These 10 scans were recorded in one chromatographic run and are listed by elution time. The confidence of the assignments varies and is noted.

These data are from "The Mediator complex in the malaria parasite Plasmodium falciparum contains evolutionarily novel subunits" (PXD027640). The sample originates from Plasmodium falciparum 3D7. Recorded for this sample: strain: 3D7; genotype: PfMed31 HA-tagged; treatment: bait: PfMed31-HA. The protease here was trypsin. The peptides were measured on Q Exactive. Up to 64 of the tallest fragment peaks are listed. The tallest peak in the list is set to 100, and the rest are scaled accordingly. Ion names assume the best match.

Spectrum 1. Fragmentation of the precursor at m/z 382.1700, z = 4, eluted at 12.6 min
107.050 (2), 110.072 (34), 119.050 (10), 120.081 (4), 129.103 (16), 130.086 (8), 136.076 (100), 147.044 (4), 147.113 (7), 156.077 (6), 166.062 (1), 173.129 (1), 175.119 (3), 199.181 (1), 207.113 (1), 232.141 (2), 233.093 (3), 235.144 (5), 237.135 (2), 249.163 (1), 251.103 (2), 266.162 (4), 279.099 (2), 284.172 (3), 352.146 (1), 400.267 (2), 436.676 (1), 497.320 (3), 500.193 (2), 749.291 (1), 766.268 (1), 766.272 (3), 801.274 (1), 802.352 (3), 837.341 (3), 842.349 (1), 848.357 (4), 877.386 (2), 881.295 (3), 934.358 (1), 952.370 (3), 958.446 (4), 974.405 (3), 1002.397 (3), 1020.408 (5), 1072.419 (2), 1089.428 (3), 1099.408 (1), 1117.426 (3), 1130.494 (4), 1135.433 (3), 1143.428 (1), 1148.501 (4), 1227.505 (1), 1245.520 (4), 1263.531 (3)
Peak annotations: 147.113 [y1 +K] | 284.172 [y2 +H] | 877.386 [y7] | 1148.501 [y10 +GDV] | 1263.531 [y11 +D] | 1143.428 [b10] | 129.103 [y1-H2O] | 130.086 [y1-NH3] | 266.162 [y2-H2O] | 958.446 [y8-H2O] | 1130.494 [y10-H2O] | 1245.520 [y11-H2O] | 235.144 [a2] | 237.135 [internal VH] | 251.103 [internal YD-CO] | 279.099 [internal YD] | 110.072 [immonium H] | 136.076 [immonium Y]
Best candidate: VYDGDVNVENVHK + a calcium ion in place of two protons (+37.947 Da) (site open)
Reliability: 0.90

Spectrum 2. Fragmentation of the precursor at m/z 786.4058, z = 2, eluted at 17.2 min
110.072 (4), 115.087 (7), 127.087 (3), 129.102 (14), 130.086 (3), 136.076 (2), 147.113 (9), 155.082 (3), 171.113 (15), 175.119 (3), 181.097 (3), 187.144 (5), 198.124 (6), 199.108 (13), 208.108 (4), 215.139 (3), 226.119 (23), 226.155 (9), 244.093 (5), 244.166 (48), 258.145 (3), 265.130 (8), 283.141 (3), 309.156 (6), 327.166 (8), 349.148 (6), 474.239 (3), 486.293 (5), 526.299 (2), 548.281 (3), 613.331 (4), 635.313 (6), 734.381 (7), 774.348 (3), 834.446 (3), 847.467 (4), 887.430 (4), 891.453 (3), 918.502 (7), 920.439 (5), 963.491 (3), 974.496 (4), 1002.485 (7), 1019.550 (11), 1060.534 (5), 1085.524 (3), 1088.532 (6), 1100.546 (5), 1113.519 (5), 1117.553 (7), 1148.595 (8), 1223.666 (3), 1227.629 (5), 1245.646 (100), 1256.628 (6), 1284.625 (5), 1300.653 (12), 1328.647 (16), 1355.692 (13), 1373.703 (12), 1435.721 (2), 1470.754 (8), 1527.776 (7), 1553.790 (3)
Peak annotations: no ion series assigned
Best candidate: unidentified

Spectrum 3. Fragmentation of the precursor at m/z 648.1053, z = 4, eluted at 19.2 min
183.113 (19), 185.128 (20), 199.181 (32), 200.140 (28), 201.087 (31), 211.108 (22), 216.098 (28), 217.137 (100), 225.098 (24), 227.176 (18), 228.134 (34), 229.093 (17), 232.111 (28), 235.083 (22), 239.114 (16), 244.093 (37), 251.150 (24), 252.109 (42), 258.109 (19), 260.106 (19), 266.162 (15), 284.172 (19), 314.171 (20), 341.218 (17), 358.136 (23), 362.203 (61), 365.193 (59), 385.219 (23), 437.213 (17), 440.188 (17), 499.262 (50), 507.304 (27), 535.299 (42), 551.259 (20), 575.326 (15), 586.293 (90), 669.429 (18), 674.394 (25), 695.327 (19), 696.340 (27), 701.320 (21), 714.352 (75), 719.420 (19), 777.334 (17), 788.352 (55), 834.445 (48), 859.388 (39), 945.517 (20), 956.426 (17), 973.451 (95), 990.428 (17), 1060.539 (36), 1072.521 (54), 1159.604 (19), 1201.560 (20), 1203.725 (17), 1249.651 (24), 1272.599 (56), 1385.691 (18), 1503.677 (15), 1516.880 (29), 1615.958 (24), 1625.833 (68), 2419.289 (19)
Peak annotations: 362.203 [y3 +SQK] | 499.262 [y4 +H] | 586.293 [y5 +S] | 714.352 [y6 +Q] | 973.451 [y8 +C[+57.0215]V] | 1072.521 [y9 +V] | 1201.560 [y10 +E] | 1272.599 [y11 +A] | 1385.691 [y12 +I] | 535.299 [b5] | 719.420 [b7 +LA] | 834.445 [b8 +D] | 1203.725 [b11 +KKL] | 1516.880 [b14 +IAE] | 1615.958 [b15 +V] | 696.340 [y6-H2O] | 956.426 [y8-NH3] | 945.517 [b9-NH3] | 507.304 [a5] | 314.171 [internal IAE] | 365.193 [internal INH] | 437.213 [internal HLAD] | 440.188 [internal QSHS]
Best candidate: AVINHLADKKLIAEVC[+57.0215]VQSHSQK picked at isotope +1
Reliability: 0.99

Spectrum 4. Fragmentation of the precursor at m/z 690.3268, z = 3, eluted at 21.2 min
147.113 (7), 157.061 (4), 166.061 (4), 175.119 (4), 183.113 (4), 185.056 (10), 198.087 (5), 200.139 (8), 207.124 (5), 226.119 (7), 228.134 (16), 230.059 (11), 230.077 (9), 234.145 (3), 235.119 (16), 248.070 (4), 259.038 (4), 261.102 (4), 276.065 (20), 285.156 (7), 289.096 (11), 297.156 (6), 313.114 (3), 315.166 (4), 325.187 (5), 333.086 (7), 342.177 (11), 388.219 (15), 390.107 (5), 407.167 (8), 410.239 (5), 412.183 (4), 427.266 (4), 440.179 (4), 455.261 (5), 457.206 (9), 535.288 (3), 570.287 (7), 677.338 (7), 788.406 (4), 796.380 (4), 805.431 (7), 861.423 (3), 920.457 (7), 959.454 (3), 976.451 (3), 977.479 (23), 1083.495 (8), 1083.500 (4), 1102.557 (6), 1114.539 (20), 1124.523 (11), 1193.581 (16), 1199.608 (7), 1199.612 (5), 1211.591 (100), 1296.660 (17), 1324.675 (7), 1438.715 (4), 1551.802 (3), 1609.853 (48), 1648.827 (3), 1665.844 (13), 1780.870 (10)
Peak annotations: 147.113 [y1 +K] | 234.145 [y2 +S] | 388.219 [y4 +PG] | 535.288 [y5 +F] | 805.431 [y7 +NR] | 920.457 [y8 +N[+0.9840]] | 977.479 [y9 +G] | 1114.539 [y10 +H] | 1211.591 [y11 +P] | 1324.675 [y12 +I] | 1438.715 [y13 +N] | 1551.802 [y14 +L] | 1665.844 [y16 +GG] | 1780.870 [y17 +D] | 289.096 [b3 +GAC[+57.0215]] | 788.406 [y7-NH3] | 1193.581 [y11-H2O] | 1648.827 [y16-NH3] | 261.102 [a3] | 200.139 [internal LN-CO] | 207.124 [internal PH-CO] | 228.134 [internal LN] | 230.077 [internal N[+0.9840]N] | 235.119 [internal PH] | 248.070 [internal C[+57.0215]D-CO] | 276.065 [internal C[+57.0215]D] | 285.156 [internal GLN] | 325.187 [internal NIP] | 333.086 [internal C[+57.0215]DG] | 342.177 [internal GGLN] | 390.107 [internal C[+57.0215]DGG] | 407.167 [internal PHGN[+0.9840]]
Best candidate: GAC[+57.0215]DGGLNIPHGN[+0.9840]NRFPGSK
Reliability: 0.98

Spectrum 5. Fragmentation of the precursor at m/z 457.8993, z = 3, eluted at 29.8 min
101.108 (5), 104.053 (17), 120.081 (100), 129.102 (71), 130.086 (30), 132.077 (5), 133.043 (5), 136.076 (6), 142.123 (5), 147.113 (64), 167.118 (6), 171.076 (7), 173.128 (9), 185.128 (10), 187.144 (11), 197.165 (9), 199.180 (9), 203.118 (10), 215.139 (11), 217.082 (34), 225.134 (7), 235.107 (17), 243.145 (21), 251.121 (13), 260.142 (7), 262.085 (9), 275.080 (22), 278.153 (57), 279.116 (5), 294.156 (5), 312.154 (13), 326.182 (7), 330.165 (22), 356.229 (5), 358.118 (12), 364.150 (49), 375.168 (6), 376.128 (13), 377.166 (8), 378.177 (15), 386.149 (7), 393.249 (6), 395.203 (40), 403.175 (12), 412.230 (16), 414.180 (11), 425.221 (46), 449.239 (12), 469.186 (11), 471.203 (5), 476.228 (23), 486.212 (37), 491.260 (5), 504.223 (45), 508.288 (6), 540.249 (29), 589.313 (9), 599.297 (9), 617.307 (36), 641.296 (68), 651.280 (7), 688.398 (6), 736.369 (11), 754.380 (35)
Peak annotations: 147.113 [y1 +K] | 278.153 [y2 +M] | 425.221 [y3 +F] | 540.249 [y4 +D] | 641.296 [y5 +T] | 754.380 [y6 +L] | 243.145 [b2 +KN] | 403.175 [b3 +C[+57.0215]] | 504.223 [b4 +T] | 617.307 [b5 +L] | 129.102 [y1-H2O] | 130.086 [y1-NH3] | 260.142 [y2-H2O] | 736.369 [y6-H2O] | 225.134 [b2-H2O] | 386.149 [b3-NH3] | 486.212 [b4-H2O] | 599.297 [b5-H2O] | 101.108 [a1] | 476.228 [a4] | 589.313 [a5] | 187.144 [internal TL-CO] | 215.139 [internal TL] | 217.082 [internal TD] | 251.121 [internal FM-CO] | 262.085 [internal C[+57.0215]T] | 275.080 [internal NC[+57.0215]] | 279.116 [internal FM] | 312.154 [internal LTD-H2O] | 330.165 [internal LTD] | 358.118 [internal NC[+57.0215]T-H2O] | 364.150 [internal TDF] | 375.168 [internal C[+57.0215]TL] | 376.128 [internal NC[+57.0215]T] | 104.053 [immonium M] | 120.081 [immonium F] | 133.043 [immonium C(cam)]
Best candidate: KNC[+57.0215]TLLTDFMK picked at isotope +1
Reliability: 0.99

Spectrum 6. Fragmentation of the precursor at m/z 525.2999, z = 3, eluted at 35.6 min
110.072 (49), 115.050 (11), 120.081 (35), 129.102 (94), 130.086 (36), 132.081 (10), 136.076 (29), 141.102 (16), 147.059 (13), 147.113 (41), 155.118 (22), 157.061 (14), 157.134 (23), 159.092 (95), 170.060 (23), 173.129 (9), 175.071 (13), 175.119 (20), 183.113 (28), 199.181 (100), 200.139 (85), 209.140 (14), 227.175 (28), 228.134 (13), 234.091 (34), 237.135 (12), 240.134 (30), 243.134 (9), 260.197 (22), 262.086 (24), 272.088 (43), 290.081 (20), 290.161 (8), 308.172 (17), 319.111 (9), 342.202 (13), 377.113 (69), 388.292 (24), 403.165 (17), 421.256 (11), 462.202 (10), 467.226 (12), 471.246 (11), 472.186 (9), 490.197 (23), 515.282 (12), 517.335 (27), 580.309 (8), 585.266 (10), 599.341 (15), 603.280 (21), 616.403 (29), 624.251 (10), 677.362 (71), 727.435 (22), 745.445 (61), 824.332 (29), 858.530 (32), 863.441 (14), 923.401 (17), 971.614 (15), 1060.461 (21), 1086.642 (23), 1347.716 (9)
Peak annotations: 147.113 [y1 +K] | 260.197 [y2 +L] | 388.292 [y3 +K] | 517.335 [y4 +E] | 616.403 [y5 +V] | 745.445 [y6 +E] | 858.530 [y7 +I] | 971.614 [y8 +L] | 1086.642 [y9 +D] | 1347.716 [y11 +SC[+71.0371]] | 227.175 [b2 +LL] | 603.280 [b5 +SC[+71.0371]D] | 129.102 [y1-H2O] | 130.086 [y1-NH3] | 727.435 [y6-H2O] | 421.256 [y7-NH3++] | 585.266 [b5-H2O] | 199.181 [a2] | 342.202 [internal DLI] | 377.113 [internal SC[+71.0371]D] | 403.165 [internal C[+71.0371]DL] | 471.246 [internal DLIE] | 490.197 [internal LSC[+71.0371]D]
Best candidate: LLSC[+71.0371]DLIEVEKLK
Reliability: 0.75

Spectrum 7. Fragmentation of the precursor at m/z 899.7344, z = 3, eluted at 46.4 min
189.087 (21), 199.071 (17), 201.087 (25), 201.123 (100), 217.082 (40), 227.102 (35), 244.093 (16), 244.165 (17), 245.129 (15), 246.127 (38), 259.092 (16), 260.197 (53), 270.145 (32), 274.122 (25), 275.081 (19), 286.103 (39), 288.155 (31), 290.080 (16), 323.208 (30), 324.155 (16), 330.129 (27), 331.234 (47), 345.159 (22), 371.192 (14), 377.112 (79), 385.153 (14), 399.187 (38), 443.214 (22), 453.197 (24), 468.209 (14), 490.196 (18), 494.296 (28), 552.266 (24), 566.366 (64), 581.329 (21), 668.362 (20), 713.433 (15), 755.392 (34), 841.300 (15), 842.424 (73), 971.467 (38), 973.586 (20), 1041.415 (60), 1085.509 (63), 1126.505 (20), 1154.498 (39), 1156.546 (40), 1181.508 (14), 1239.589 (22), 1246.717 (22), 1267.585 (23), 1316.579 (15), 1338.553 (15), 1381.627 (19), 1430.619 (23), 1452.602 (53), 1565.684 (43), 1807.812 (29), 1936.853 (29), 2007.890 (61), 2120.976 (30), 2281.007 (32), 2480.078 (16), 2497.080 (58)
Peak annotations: 260.197 [y2 +IK] | 331.234 [y3 +A] | 494.296 [y4 +Y] | 581.329 [y5 +S] | 668.362 [y6 +S] | 755.392 [y7 +S] | 842.424 [y8 +S] | 971.467 [y9 +E] | 1085.509 [y10 +N] | 1156.546 [y11 +A] | 1316.579 [y12 +C[+57.0215]] | 1430.619 [y13 +N] | 1807.812 [y16 +E[+21.9819]II] | 1936.853 [y17 +E] | 2007.890 [y18 +A] | 2120.976 [y19 +L] | 2281.007 [y20 +C[+57.0215]] | 2497.080 [y22 +SE] | 201.123 [b2 +SI] | 288.155 [b3 +S] | 1041.415 [b9] | 1154.498 [b10 +I] | 1267.585 [b11 +I] | 1381.627 [b12 +N] | 270.145 [b3-H2O] | 399.187 [b4-H2O] | 1126.505 [a10] | 1239.589 [a11] | 189.087 [internal SE-CO] | 199.071 [internal SE-H2O] | 201.087 [internal AE] | 217.082 [internal SE] | 244.093 [internal NE] | 246.127 [internal C[+57.0215]L-CO] | 274.122 [internal C[+57.0215]L] | 275.081 [internal NC[+57.0215]] | 290.080 [internal EC[+57.0215]] | 345.159 [internal C[+57.0215]LA] | 377.112 [internal SEC[+57.0215]] | 490.196 [internal ISEC[+57.0215]]
Best candidate: SISEC[+57.0215]LAEEIINC[+57.0215]ANESSSSYAIK + a sodium ion in place of a proton (+21.982 Da) (site open)
Reliability: 0.90

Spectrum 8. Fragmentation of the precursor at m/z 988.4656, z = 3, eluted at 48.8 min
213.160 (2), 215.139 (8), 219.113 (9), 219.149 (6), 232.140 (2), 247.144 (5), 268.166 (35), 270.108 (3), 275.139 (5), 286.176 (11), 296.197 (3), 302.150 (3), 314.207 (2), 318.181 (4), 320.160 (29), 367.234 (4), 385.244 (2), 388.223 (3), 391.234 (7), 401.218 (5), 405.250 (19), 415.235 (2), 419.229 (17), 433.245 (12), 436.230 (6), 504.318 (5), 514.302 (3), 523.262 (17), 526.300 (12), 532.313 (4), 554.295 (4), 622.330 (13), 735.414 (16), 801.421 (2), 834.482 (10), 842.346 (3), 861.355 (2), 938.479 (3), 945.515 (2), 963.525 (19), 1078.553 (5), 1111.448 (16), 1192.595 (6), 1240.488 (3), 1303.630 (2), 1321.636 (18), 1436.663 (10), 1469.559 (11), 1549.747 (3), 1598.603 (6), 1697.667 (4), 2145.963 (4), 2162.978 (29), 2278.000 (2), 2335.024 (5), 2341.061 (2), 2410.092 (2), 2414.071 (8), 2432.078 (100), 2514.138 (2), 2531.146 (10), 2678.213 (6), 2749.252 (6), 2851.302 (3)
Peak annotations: no ion series assigned
Best candidate: no reliable match

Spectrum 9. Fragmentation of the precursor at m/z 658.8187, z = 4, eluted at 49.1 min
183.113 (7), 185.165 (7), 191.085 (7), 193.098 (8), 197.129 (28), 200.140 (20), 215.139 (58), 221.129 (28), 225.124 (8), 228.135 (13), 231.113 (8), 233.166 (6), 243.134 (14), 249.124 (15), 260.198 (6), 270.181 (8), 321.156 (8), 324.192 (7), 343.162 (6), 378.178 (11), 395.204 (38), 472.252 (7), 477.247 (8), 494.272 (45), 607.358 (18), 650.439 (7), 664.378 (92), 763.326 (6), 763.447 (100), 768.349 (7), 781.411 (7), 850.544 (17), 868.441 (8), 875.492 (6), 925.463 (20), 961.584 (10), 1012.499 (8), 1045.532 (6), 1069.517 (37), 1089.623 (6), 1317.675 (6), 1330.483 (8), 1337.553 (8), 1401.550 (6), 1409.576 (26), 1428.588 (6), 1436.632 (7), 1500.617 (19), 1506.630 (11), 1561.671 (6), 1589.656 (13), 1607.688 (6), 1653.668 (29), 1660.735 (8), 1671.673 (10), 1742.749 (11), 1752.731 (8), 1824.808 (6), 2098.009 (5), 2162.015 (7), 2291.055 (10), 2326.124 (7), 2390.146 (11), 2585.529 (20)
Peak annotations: 395.204 [y3 +GYR] | 494.272 [y4 +V] | 607.358 [y5 +I] | 664.378 [y6 +G] | 763.447 [y7 +V] | 961.584 [y9 +VV] | 2162.015 [y19] | 2291.055 [y20 +E] | 2390.146 [y21 +V] | 243.134 [b2 +EI] | 1671.673 [b14] | 321.156 [y2-NH3] | 378.178 [y3-NH3] | 477.247 [y4-NH3] | 2098.009 [y19-CH4SO] | 2326.124 [y21-CH4SO] | 225.124 [b2-H2O] | 324.192 [b3-H2O] | 1409.576 [b12-H2O] | 1506.630 [b13-H2O] | 1607.688 [b14-CH4SO] | 1653.668 [b14-H2O] | 1752.731 [b15-H2O] | 215.139 [a2] | 270.181 [internal VGI]
Best candidate: EIVEAC[+57.0215]TIIEC[+57.0215]APM[+15.9949]VVVGIVGYR + a calcium ion in place of two protons (+37.947 Da) (site open)
Reliability: 0.35

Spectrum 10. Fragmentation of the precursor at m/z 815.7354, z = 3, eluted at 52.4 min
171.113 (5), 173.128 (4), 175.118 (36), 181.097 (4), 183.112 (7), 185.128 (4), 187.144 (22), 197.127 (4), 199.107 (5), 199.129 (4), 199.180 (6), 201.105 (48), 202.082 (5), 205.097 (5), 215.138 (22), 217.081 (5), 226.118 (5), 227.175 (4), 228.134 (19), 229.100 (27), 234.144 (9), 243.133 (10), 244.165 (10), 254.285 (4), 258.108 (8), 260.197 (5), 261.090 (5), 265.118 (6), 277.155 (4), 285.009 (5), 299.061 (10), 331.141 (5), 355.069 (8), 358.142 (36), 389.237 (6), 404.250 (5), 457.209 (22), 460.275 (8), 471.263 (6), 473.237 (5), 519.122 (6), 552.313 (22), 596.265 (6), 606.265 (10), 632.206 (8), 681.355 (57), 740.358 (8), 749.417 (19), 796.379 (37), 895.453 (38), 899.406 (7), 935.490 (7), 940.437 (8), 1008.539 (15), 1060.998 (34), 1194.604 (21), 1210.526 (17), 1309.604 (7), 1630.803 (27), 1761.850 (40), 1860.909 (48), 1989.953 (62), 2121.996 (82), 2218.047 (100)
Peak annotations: 175.118 [y1 +R] | 552.313 [y4 +YTI] | 681.355 [y5 +E] | 796.379 [y6 +D] | 895.453 [y7 +V] | 1008.539 [y8 +I] | 1630.803 [y14] | 1761.850 [y15 +M] | 1860.909 [y16 +V] | 1989.953 [y17 +E] | 1060.998 [y18++ +M] | 2218.047 [y19 +P] | 228.134 [b3 +AGV] | 171.113 [internal GL] | 187.144 [internal TI-CO] | 197.127 [internal VP] | 201.105 [internal PM-CO] | 215.138 [internal TI] | 229.100 [internal PM] | 261.090 [internal ME] | 265.118 [internal YT] | 358.142 [internal PME] | 457.209 [internal VPME]
Best candidate: AGVPMEVMGLMLGEIVDEYTIR and a sodium ion in place of a proton (+21.982 Da), position not fixed by the fragments
Reliability: 0.90